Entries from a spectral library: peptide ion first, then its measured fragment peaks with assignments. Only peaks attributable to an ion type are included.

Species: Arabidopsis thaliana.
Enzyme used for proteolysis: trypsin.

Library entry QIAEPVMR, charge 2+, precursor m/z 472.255
169.13	8	internal-PV-CO
173.09	2	internal-AE-CO
175.12	13	y_1
197.13	19	internal-PV
201.09	11	internal-AE
214.15	23	a_2
224.14	5	b_2-H2O
242.15	2	b_2
251.64	7	y_4(2+)
289.13	8	y_2-NH3
295.17	3	b_3-H2O
296.16	5	b_3-NH3
306.16	4	y_2
405.23	4	y_3
424.22	3	b_4-H2O
463.25	26	parent-H2O(2+)
485.26	4	y_4-NH3
502.28	100	y_4
613.32	5	y_5-H2O
631.32	14	y_5
702.36	94	y_6
815.44	3	y_7
Estimated confidence: confident, 99%

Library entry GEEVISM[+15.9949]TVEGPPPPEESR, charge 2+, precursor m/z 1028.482
187.07	11	b_2
262.15	8	y_2
316.12	20	b_3
387.19	16	a_4
415.19	25	b_4
617.29	16	y_5
714.35	17	y_6
811.41	28	y_7
908.45	100	y_8
965.47	71	y_9
1094.53	55	y_10
1193.58	15	y_11
1294.64	39	y_12
1528.72	49	y_14
Estimated confidence: confident, 99%

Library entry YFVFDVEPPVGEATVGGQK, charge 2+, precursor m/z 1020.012
147.11	2	y_1
201.12	3	internal-TV
229.12	2	internal-VE
283.14	10	a_2
311.14	24	b_2
362.17	5	internal-VFD
389.21	6	y_4
410.21	13	b_3
491.21	5	internal-FDVE
570.31	13	y_12(2+)
589.33	4	y_6
654.29	4	b_5-H2O
660.37	3	y_7
672.30	5	b_5
753.35	4	b_6-H2O
771.38	4	b_6
846.43	7	y_9
900.42	4	b_7
1042.55	7	y_11
1121.59	5	y_12-H2O
1139.61	100	y_12
1268.65	17	y_13
1367.72	7	y_14
1482.74	12	y_15
1629.82	10	y_16
Estimated confidence: confident, 99%

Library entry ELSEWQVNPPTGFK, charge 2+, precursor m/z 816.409
147.11	2	y_1
159.09	13	imm W
173.13	10	internal-LS-CO
199.07	8	internal-SE-H2O
201.12	5	internal-LS
215.14	19	a_2
217.08	11	internal-SE
225.12	6	b_2-H2O
243.13	8	b_2
296.16	3	internal-PPT
312.15	8	b_3-H2O
315.14	11	internal-WQ
351.20	6	y_3
441.20	10	b_4-H2O
452.25	4	y_4
459.21	7	b_4
528.25	6	internal-WQVN
549.30	10	y_5
627.28	12	b_5-H2O
646.36	100	y_6
743.37	6	y_7-NH3
760.40	41	y_7
859.47	39	y_8
872.40	5	b_7
970.50	12	y_9-NH3
987.53	22	y_9
1173.60	25	y_10
1389.68	19	y_12
Estimated confidence: confident, 99%

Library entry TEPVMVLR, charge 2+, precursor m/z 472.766
169.13	35	internal-PV-CO
175.12	12	y_1
185.16	18	internal-VL-CO
197.13	20	internal-PV
203.10	30	a_2
213.16	2	internal-VL
231.10	15	b_2
271.18	3	y_2-NH3
288.20	4	y_2
328.17	5	internal-PVM
357.72	16	y_6(2+)
387.27	6	y_3
427.24	4	internal-PVMV
518.31	67	y_4
617.38	32	y_5
714.43	100	y_6
Estimated confidence: confident, 99%